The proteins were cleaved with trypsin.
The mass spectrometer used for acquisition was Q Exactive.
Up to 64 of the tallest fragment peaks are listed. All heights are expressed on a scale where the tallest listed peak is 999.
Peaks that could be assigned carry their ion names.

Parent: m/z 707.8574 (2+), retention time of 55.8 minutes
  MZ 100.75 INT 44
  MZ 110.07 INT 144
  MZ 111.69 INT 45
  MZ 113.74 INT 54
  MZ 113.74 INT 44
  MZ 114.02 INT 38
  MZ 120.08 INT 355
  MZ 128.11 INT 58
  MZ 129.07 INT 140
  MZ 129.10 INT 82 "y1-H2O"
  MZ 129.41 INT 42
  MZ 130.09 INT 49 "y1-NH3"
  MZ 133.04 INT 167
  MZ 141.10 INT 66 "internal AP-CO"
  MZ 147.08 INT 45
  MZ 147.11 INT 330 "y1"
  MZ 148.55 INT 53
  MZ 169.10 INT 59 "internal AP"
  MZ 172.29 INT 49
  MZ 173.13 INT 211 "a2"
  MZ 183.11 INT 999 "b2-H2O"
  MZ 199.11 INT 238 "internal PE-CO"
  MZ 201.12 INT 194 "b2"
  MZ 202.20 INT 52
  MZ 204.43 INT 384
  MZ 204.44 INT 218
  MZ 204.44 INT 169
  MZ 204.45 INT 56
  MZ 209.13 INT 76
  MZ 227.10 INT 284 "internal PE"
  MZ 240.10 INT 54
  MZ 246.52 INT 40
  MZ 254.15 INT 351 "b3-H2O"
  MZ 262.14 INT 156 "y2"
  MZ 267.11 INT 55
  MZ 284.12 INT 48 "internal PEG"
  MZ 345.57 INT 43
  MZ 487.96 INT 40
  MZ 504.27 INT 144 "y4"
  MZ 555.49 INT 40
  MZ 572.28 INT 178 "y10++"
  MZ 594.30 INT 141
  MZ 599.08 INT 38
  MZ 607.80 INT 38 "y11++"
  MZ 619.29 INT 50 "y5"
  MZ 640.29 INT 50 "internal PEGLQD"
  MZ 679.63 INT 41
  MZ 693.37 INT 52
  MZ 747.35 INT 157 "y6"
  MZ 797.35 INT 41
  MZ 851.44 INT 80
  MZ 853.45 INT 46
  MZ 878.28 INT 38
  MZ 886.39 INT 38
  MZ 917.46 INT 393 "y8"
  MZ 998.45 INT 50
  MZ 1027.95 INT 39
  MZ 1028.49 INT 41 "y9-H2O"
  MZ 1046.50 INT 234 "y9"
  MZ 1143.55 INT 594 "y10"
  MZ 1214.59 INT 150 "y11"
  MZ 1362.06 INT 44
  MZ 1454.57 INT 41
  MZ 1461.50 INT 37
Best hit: VTAPEGLQDEIDK (secure, 99%)
Mods: none | Theoretical neutral mass: 1413.6987 Da | Mass error: +1.1 ppm | Share of listed intensity explained: 61% | Bonds covered: 9 of 12 | Precursor neutral mass: 1413.700 Da | Order not fixed by the main ion series: V1-T2, G6-L7, E10-I11